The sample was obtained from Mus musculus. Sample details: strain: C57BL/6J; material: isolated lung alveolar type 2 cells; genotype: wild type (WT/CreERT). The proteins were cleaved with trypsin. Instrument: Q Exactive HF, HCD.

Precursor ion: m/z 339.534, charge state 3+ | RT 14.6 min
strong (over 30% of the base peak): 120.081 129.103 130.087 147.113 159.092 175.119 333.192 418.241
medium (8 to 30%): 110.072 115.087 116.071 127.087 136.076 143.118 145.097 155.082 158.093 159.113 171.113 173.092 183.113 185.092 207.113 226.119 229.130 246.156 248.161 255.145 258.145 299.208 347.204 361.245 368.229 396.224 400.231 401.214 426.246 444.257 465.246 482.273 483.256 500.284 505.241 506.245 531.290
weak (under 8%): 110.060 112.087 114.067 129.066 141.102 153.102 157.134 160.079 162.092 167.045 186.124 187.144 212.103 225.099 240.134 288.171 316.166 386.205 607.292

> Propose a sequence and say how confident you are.
KGLNSVATAR [99%]

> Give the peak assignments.
y4	418.241
y1	175.119
y1-17	158.093
y3	347.204
y2-17	229.130
b5	500.284
y4-18	400.231
b5-18	482.273
b5-17	483.256
b4-17	396.224
int(SVA)	258.145
y2	246.156
b3	299.208
y4-17	401.214
immonium R-17	112.087
b3-18^2	141.102
b2	186.124
y7^3	240.134